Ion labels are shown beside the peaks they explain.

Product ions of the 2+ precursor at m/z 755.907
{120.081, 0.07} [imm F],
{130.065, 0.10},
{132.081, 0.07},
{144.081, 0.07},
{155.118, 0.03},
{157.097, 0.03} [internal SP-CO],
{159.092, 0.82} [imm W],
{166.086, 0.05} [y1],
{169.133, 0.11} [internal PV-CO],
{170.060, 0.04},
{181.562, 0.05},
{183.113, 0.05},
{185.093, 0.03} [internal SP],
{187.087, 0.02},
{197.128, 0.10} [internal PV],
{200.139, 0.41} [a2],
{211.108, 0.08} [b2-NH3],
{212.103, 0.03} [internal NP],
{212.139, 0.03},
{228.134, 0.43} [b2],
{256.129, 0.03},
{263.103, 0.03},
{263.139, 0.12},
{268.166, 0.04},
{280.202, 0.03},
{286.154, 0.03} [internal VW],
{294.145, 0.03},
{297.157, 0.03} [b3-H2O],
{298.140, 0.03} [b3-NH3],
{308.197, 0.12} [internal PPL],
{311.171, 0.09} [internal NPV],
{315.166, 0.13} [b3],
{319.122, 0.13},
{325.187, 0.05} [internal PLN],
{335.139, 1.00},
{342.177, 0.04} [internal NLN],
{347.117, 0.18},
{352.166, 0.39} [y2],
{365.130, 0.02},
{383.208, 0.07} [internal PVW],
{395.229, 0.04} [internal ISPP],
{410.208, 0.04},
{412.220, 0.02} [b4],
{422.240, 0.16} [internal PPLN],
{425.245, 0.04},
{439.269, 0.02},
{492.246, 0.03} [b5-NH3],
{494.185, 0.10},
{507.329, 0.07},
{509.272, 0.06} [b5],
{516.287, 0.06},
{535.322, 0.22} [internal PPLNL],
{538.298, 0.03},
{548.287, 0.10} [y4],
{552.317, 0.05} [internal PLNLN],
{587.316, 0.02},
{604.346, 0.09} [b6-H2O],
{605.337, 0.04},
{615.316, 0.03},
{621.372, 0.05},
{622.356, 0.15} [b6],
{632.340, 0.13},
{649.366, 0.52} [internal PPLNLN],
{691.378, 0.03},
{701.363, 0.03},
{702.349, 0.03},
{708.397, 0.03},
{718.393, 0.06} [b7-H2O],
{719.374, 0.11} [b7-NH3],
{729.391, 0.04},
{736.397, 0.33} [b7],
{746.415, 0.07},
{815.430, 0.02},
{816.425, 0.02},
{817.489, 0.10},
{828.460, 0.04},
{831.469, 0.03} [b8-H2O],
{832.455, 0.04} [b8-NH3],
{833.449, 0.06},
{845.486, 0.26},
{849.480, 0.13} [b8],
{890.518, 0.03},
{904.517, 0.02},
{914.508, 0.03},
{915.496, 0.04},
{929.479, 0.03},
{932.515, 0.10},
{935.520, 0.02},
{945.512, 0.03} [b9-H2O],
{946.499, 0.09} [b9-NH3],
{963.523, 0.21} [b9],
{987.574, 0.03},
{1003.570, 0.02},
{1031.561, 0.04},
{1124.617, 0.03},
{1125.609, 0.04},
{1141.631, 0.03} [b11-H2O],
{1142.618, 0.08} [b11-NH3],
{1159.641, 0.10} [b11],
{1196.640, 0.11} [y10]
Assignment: NISPPLNLNPVWF
Confidence: 99%
Alternative assignments: none close
Molecular formula: C73H107N17O18 | Calculated mass: 1509.7980 Da | Matched intensity: 61% | Bonds covered: 10 of 12 | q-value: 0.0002 | Taxon: Homo sapiens

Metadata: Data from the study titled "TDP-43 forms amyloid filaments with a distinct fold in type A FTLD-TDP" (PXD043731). organism=Homo sapiens. Enzyme: chymotrypsin. Peptides were fragmented with HCD and the spectra were recorded on Orbitrap Eclipse.